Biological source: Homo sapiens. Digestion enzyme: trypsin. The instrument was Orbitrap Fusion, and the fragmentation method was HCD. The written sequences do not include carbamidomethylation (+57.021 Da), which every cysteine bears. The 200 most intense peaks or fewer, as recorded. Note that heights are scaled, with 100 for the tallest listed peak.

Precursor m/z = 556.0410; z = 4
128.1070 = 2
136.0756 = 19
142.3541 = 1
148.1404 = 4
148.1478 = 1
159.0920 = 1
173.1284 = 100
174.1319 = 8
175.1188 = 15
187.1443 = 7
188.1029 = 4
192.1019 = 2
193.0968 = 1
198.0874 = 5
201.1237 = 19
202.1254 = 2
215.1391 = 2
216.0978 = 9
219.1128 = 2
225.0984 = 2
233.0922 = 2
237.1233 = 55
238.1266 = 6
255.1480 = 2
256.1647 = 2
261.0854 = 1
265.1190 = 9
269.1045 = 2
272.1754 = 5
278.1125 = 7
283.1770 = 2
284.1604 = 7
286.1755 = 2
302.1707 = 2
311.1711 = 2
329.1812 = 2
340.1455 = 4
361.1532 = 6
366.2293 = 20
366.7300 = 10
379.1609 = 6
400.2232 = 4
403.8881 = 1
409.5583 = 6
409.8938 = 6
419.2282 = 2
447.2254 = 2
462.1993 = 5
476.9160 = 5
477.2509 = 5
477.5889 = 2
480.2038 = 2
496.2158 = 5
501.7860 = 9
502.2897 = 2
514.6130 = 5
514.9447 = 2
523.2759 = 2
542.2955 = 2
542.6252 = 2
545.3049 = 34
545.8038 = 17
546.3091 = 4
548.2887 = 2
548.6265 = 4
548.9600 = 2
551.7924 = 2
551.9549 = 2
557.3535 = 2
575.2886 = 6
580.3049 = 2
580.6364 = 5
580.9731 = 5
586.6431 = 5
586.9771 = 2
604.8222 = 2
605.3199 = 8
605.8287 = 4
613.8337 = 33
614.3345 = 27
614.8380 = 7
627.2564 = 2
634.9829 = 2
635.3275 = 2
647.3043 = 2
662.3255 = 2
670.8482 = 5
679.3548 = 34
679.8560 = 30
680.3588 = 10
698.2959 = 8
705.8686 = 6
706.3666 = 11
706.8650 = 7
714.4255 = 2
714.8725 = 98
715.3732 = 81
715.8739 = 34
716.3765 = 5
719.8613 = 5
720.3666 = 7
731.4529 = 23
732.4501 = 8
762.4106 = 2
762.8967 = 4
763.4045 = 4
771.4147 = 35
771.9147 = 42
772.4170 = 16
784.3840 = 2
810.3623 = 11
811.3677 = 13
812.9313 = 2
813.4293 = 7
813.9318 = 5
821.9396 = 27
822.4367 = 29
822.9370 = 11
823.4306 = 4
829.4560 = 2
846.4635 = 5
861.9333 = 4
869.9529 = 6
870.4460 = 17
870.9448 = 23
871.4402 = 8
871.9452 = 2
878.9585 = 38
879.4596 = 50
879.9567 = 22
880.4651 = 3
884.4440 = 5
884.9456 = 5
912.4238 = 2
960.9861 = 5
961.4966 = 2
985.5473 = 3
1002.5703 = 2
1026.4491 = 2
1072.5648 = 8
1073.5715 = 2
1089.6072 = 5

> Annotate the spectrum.
y1: 175.1188
y6: 731.4529
y6 2+: 366.2293
y9: 1002.5703
y9 2+: 501.7860
y10: 1089.6072
y10 2+: 545.3049
y11 2+: 613.8337
y11 3+: 409.5583
y12 2+: 679.3548
y13 2+: 714.8725
y13 3+: 476.9160
y14 2+: 771.4147
y14 3+: 514.6130
y15 2+: 821.9396
y16 2+: 878.9585
b2: 201.1237
b3: 302.1707
y6-NH3: 714.4255
y7-NH3: 829.4560
y9-NH3: 985.5473
y10-NH3: 1072.5648
y11-H2O 2+: 604.8222
y11-NH3 2+: 605.3199
y13-H2O 2+: 705.8686
y14-H2O 2+: 762.4106
y14-NH3 2+: 762.8967
y15-H2O 2+: 812.9313
y15-NH3 2+: 813.4293
y16-H2O 2+: 869.9529
y16-NH3 2+: 870.4460
b3-H2O: 284.1604
b4-H2O: 447.2254
a2: 173.1284
int(LT-CO): 187.1443
int(NT-CO): 188.1029
int(NT-H2O): 198.0874
int(LT): 215.1391
int(NT): 216.0978
int(HS): 225.0984
int(TY-CO): 237.1233
int(TY): 265.1190
int(MH): 269.1045
int(YN): 278.1125
int(TIA): 286.1755
int(NTI-H2O): 311.1711
int(NTI): 329.1812
int(AMH): 340.1455
int(TYN-H2O): 361.1532
int(TYN): 379.1609
imm Y: 136.0756
a2 M+1: 174.1319
b2 M+1: 202.1254
int(TY-CO) M+1: 238.1266
y6 2+ M+1: 366.7300
y11 3+ M+1: 409.8938
y13 3+ M+1: 477.2509
y13 3+ M+2: 477.5889
y9 2+ M+1: 502.2897
y14 3+ M+1: 514.9447
y10 2+ M+1: 545.8038
y10 2+ M+2: 546.3091
y11 2+ M+1: 614.3345
y11 2+ M+2: 614.8380
y12 2+ M+1: 679.8560
y12 2+ M+2: 680.3588
y13 2+ M+1: 715.3732
y13 2+ M+2: 715.8739
y13 2+ M+3: 716.3765
y6 M+1: 732.4501
y14-NH3 2+ M+1: 763.4045
y14 2+ M+1: 771.9147
y14 2+ M+2: 772.4170
y15-NH3 2+ M+1: 813.9318
y15 2+ M+1: 822.4367
y15 2+ M+2: 822.9370
y16-NH3 2+ M+1: 870.9448
y16-NH3 2+ M+2: 871.4402
y16-NH3 2+ M+3: 871.9452
y16 2+ M+1: 879.4596
y16 2+ M+2: 879.9567
y16 2+ M+3: 880.4651
y10-NH3 M+1: 1073.5715

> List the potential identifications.
1) SLTYNTIAMHSGVDTSVLRR, probability 99%

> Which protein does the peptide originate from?
Sestrin-2 (SESN2, P58004), residues 372 to 391.

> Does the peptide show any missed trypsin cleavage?
1, located after R19.

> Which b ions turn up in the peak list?
b2 and b3.

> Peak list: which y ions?
y1, y6, y9, y10, y11, y12, y13, y14, y15 and y16.